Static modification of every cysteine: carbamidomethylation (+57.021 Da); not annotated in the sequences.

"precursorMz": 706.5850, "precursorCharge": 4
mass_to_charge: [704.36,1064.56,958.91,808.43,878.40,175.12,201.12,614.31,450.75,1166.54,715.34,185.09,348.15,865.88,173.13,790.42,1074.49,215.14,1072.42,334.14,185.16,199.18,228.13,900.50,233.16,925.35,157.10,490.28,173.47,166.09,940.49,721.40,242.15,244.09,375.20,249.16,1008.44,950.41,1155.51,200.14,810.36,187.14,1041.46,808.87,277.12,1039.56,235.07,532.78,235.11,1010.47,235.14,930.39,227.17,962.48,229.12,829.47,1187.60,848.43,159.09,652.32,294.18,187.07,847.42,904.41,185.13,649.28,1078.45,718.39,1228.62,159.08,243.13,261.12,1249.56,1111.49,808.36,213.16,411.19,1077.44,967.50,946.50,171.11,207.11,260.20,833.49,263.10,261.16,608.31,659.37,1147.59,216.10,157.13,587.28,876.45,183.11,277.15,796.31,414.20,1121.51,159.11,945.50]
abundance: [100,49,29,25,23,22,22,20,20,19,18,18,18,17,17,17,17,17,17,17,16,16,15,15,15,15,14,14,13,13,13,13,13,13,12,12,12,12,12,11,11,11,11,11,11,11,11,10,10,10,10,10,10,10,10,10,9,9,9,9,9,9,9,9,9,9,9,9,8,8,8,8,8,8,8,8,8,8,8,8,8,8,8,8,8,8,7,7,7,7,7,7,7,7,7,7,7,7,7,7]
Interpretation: IGATHAGISVGEDGATHQCNEDIALMR
Reliability: confident, 99%
Monoisotopic mass: 2822.3076 Da | Precursor error: +1.2 ppm | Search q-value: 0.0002 | Precursor neutral mass: 2822.311 Da
Peak annotations: 958.91 [y17^2] | 808.43 [b9] | 175.12 [y1] | 865.88 [y15^2] | 790.42 [b9-H2O] | 490.28 [y4] | 721.40 [b8] | 242.15 [b3] | 1008.44 [y18^2] | 950.41 [y17-NH3^2] | 808.87 [y14^2+i] | 930.39 [y16^2] | 848.43 [y7+i] | 847.42 [y7] | 718.39 [y6] | 1249.56 [y10] | 808.36 [y14^2] | 946.50 [b11-H2O] | 171.11 [b2] | 608.31 [b7] | 1121.51 [y9]

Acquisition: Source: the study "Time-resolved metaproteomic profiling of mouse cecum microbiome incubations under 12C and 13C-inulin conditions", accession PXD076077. Proteolytic enzyme: trypsin. Run on Orbitrap Fusion, fragmented with HCD.